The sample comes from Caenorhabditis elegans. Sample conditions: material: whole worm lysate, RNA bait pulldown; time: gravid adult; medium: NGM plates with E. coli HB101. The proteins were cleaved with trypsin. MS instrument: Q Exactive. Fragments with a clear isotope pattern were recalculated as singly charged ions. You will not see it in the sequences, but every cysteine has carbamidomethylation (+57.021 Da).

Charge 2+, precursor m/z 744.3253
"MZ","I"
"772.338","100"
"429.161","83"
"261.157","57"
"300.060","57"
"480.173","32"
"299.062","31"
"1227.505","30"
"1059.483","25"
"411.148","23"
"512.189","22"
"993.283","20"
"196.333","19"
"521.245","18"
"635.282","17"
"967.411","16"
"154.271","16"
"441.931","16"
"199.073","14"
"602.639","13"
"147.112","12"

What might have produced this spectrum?
(pyro)-QSETSTVHNMENK
ID confidence: very strong
Lower-ranked matches: none close

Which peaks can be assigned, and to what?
{"y1": 147.112, "b2": 199.073, "y2": 261.157, "b4-H2O": 411.148, "b4": 429.161, "int(HNME)": 512.189, "y4": 521.245, "y5": 635.282, "y6": 772.338, "b9": 967.411, "y9": 1059.483, "b11": 1227.505}

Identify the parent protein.
HMG box domain-containing protein (penr-1, O16487), residues 90 to 102.

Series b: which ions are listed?
b2, b4, b9 and b11.

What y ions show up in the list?
y1, y2, y4, y5, y6 and y9.

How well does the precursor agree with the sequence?
The theoretical value, m/z 744.3252, yields a relative error of +0.2 ppm.